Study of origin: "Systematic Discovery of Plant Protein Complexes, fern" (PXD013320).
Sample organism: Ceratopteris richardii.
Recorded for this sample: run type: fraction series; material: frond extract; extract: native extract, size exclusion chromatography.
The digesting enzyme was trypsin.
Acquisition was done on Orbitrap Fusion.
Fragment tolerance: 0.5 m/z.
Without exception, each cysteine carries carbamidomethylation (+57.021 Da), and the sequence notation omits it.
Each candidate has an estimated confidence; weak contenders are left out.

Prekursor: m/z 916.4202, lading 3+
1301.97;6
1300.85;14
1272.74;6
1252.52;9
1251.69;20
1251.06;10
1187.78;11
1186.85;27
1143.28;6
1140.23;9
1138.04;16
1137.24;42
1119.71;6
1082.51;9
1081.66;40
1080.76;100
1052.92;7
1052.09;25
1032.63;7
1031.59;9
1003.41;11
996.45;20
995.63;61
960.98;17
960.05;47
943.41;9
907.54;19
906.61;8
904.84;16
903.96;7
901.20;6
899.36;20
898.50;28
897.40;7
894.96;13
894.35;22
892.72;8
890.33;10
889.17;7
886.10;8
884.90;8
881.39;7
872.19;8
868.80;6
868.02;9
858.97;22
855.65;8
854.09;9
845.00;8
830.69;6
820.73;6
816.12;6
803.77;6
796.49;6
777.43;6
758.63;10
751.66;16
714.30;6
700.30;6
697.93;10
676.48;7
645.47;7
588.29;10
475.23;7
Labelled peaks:
- 1080.76: y20++
- 995.63: y18++
- 960.05: y17++
- 1137.24: y21++
- 1186.85: y22++
- 1052.09: y19++
- 894.35: y16++
- 858.97: y15++
- 751.66: y13++
- 758.63: b7 or y21+++
- 588.29: b5
- 1251.06: y23++
- 1031.59: b10
- 906.61: y7
- 475.23: b4
- 1032.63: b10 isotope
- 645.47: b6
What it could be:
1. VFEVLGLAMASQGDHQSANEEEEEK: 0.99
Chemical formula: C115H179N31O45S
Monoisotopic mass: 2746.2392 Da
Share of listed intensity explained: 47%
Bond coverage: 11 of 24
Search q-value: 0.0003
Source protein: Histidine kinase/HSP90-like ATPase domain-containing protein (KP509_31G021500, A0A8T2QW36)
Taxon: Ceratopteris richardii
Observed mass: 2746.239 Da
Order taken from the database: V1-F2, S11-Q12, G13-A18, N19-K25